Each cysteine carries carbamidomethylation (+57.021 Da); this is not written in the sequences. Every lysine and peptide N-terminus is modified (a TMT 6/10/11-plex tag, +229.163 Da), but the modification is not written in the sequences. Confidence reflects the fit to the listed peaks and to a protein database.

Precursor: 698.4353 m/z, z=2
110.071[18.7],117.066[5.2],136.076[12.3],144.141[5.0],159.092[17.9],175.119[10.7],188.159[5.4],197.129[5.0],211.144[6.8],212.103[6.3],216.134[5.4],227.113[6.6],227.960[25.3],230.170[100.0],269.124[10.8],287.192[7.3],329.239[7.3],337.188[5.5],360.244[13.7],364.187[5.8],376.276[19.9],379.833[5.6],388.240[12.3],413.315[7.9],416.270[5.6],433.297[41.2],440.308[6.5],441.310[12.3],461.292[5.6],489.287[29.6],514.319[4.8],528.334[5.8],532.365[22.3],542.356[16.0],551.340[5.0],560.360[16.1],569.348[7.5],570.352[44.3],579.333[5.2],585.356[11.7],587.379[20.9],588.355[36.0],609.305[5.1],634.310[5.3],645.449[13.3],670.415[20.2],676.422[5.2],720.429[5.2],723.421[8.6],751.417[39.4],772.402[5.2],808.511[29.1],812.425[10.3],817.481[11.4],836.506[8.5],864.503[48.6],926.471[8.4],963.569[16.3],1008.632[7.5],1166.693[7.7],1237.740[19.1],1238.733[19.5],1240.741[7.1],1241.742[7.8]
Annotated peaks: 376.276: y1+; 433.297: y2+; 532.365: y3+; 645.449: y4+; 808.511: y5+; 1008.632: y7+; 287.192: b1+; 388.240: b2+; 489.287: b3+; 588.355: b4+; 751.417: b5+; 864.503: b6+; 963.569: b7+; 416.270: y2-NH3+; 360.244: a2+; 461.292: a3+; 560.360: a4+; 723.421: a5+; 836.506: a6+; 364.187: int. TVY; 136.076: imm Y; 230.170: intact tag
Peptide call: GTTVYLVGK, probability 0.99
PTMs: only the fixed ones
Elemental formula: C59[13C]8H112N12[15N]2O17
Error: +1.5 ppm
Intensity explained: 54%
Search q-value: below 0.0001
Species: Drosophila melanogaster
Order not fixed by the main ion series: none

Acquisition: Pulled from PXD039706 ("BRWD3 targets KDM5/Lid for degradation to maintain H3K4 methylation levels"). The material is from Drosophila melanogaster. Sample conditions: material: embryos; time: 18-24 h after egg laying; extract: anti-HA immunoprecipitation; mixed conditions: BRWD3-HA IP and Oregon-R control IP, 3 replicates each. The enzyme used for digestion was trypsin. Instrument = Orbitrap Fusion; fragmentation = HCD.